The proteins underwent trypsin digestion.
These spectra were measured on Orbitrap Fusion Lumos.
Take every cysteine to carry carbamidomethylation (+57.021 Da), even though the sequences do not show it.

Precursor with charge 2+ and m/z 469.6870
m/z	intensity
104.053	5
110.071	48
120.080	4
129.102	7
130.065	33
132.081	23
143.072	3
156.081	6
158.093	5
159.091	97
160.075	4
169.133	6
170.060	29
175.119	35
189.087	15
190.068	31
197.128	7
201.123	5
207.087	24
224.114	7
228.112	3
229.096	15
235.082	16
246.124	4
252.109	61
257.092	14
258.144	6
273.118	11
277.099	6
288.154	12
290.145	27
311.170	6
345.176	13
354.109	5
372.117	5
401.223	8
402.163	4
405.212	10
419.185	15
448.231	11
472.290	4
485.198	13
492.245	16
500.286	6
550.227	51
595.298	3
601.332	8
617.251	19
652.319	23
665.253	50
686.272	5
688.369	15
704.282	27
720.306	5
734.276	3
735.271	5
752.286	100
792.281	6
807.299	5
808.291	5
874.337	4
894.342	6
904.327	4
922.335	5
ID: WSDMEDR (99%)
Chemical formula: C38H55N11O15S
Calculated mass: 937.3600 Da
Bond coverage: 6 of 6
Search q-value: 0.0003
Residues whose order the peaks leave open: none
Annotation: 175.119 = y1, 290.145 = y2, 419.185 = y3, 550.227 = y4, 665.253 = y5, 752.286 = y6, 158.093 = y1-NH3, 273.118 = y2-NH3, 402.163 = y3-NH3, 734.276 = y6-H2O, 246.124 = a2, 104.053 = imm(M), 159.091 = imm(W)